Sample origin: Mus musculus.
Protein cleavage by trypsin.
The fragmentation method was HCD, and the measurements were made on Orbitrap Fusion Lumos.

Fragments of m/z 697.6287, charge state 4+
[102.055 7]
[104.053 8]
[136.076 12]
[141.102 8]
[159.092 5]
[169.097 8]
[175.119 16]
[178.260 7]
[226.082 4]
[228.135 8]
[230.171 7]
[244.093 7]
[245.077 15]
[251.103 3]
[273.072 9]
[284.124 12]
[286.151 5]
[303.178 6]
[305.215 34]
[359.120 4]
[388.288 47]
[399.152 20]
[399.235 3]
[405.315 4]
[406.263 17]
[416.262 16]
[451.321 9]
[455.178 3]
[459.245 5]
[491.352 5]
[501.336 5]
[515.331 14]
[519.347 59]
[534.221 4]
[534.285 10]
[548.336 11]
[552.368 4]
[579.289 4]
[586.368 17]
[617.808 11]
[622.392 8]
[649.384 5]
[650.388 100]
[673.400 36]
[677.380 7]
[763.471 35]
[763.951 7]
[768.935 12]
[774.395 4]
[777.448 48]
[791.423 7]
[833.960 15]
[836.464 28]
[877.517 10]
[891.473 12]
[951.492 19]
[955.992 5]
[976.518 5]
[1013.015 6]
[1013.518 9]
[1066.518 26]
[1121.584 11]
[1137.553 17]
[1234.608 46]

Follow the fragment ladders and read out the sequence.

With a charge of 4+, the precursor at m/z 697.6287 amounts to 2786.486 Da as a neutral molecule.

Series: y; read from: C-terminus; start: water plus a proton (19.018):
y1 175.119: +156.101 = R
y2 303.178: +128.059 = Q
y3 416.262: +113.084 = L/I
y4 515.331: +99.069 = V
y5 586.368: +71.037 = A
y6 673.400: +87.032 = S
y7 836.464: +163.064 = Y
y8 951.492: +115.028 = D
y9 1066.518: +115.026 = D
y10 1137.553: +71.035 = A
y11 1234.608: +97.055 = P
Spacing between the final y ion and MH+: 1552.88 = a stretch that the mass alone does not identify

b series, reading in from the N-terminus, initial value a proton (1.007):
b1 406.263: +405.256 = T with the terminal +304.21
b2 519.347: +113.084 = L/I
b3 650.388: +131.041 = M
b4 763.471: +113.083 = L/I
b5 877.517: +114.046 = N
b7 1121.584: +244.067 = maybe D + E; order not shown

Across the two ladders, b 1121.584 to the complement of y 1234.608: 432.31 = K(+304.21)

Combined: [TMTpro]-TLMLN[244.067 Da]K[TMTpro]PADDYSAVLQR. These steps give only the mass of each gap. L is written for L/I.

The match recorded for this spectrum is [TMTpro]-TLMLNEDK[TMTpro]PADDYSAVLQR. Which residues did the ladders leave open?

ED weighs 244.070, for the gap of 244.067.
Its calculated mass is 2786.477 Da, and the precursor gives 2786.486.

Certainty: 0.99
Fragment ions:
  175.119 y1
  303.178 y2
  416.262 y3
  515.331 y4
  586.368 y5
  673.400 y6
  836.464 y7
  951.492 y8
  1066.518 y9
  1137.553 y10
  1234.608 y11
  617.808 y11++
  833.960 y12++
  891.473 y13++
  955.992 y14++
  1013.015 y15++
  406.263 b1
  519.347 b2
  650.388 b3
  763.471 b4
  877.517 b5
  1121.584 b7
  777.448 b8++
  976.518 b12++
  286.151 y2-NH3
  399.235 y3-NH3
  501.336 b2-H2O
  768.935 b8-NH3++
  491.352 a2
  622.392 a3
  141.102 internal PA-CO
  169.097 internal PA
  226.082 internal NE-H2O
  228.135 internal LN
  244.093 internal NE
  245.077 internal ED
  251.103 internal YS
  284.124 internal PAD
  359.120 internal NED
  399.152 internal PADD
  548.336 internal DK[TMTpro]
  677.380 internal EDK[TMTpro]
  791.423 internal NEDK[TMTpro]
  102.055 E immonium
  104.053 M immonium
  136.076 Y immonium
  305.215 tag ion
  1013.518 y15++ M+1